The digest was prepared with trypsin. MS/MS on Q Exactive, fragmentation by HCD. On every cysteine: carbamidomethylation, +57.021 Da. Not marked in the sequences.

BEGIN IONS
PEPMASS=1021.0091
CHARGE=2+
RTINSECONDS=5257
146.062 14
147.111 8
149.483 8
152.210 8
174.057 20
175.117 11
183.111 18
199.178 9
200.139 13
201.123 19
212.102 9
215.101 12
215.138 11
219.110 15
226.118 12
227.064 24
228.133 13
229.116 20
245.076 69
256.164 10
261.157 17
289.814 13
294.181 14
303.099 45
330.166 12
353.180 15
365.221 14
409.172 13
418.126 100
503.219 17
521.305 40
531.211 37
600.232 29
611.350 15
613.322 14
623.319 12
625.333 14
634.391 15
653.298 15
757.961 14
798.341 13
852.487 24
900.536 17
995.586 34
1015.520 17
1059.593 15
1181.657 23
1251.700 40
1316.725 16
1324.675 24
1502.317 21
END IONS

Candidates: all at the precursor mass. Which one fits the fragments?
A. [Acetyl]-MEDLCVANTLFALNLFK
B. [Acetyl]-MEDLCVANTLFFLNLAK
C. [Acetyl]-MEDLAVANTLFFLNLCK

A
The matched b and y ions number 10 for A, 7 for B and 5 for C.

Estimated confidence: almost certain
Assignments:
147.111: y1
294.181: y2
521.305: y4
634.391: y5
852.487: y7
1251.700: y11
174.057: b1
303.099: b2
418.126: b3
531.211: b4
146.062: a1